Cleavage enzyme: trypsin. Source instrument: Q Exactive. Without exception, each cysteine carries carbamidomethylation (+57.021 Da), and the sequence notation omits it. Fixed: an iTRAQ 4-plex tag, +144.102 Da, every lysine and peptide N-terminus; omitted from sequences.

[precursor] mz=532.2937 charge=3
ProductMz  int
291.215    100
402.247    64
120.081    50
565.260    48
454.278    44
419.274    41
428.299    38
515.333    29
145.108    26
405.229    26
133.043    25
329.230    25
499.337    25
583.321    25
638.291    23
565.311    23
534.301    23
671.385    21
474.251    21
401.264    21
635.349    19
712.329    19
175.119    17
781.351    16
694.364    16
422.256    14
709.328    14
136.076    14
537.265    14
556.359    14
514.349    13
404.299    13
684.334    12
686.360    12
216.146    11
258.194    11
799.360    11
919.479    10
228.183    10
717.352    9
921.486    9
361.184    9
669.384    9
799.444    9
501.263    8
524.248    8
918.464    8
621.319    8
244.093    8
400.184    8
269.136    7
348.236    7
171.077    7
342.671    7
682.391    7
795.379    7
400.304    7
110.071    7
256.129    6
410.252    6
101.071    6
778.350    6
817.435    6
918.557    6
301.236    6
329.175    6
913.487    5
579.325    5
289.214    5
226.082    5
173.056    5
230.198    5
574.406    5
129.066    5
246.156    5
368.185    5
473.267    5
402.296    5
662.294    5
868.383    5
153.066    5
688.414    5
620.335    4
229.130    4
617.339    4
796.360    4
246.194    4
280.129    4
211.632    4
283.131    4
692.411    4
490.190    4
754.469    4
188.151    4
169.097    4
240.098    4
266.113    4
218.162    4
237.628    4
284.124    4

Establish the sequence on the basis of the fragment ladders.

The precursor ion (m/z 532.2937, charge 3+) has a neutral mass of 1593.859 Da.

y-ion series, C-terminus onward, starting at 19.018 (water plus a proton):
y1 291.215: +272.197 = K(+144.10)
y2 454.278: +163.063 = Y
y3 583.321: +129.043 = E
y4 682.391: +99.070 = V
Gap between the last y ion and the whole peptide (MH+): 912.48 = a stretch of undetermined residues

b ladder, read from the N-terminal end, beginning with a proton (1.007):
b1 216.146: +215.139 = A with the terminal +144.10
b2 329.230: +113.084 = L/I
b3 428.299: +99.069 = V
b4 499.337: +71.038 = A
b5 556.359: +57.022 = G
b6 671.385: +115.026 = D
b7 799.444: +128.059 = Q
b8 913.487: +114.043 = N

The matched peptide is AIVAGDQNVEYK, calculated mass 1593.861 Da. These steps cannot tell L from I.

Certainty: very strong, 99%
Peak identities: Imm-Q 101.071; Imm-Y 136.076; whole tag 145.108; a1 188.151; b1 216.146; internal AGD 244.093; y1 291.215; a2 301.236; b2 329.230; a3 400.304; b3 428.299; y2 454.278; b4 499.337; b5 556.359; y3-H2O 565.311; y3 583.321; b6 671.385; y4 682.391; b7 799.444; b8 913.487